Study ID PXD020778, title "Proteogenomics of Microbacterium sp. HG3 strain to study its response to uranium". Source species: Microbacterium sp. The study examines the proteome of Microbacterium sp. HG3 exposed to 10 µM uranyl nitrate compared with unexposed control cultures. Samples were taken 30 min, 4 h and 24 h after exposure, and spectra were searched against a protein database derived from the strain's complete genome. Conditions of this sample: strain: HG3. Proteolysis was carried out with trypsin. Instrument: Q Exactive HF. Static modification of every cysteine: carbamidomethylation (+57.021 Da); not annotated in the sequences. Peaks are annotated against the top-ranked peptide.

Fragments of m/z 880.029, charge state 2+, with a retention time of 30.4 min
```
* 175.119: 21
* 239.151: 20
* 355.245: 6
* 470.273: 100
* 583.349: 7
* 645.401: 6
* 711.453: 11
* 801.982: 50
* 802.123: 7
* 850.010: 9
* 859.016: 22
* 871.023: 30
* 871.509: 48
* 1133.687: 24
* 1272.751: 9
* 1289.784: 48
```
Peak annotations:
175.12 y1
711.45 y7
1289.78 y12
645.40 y12(2+)
355.25 b3
470.27 b4
1272.75 y12-NH3
239.15 b2-NH3
871.02 precursor-H2O(2+)
871.51 precursor-NH3(2+)
Best candidate: VRVDIHTARPGIVIGR - probable
Modified residues: none; Matched intensity: 72%; Backbone bonds with an ion: 4 of 15; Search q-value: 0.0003; Precursor neutral mass: 1758.043 Da; Order not shown by the fragments: V1-V3, I5-R9, P10-G15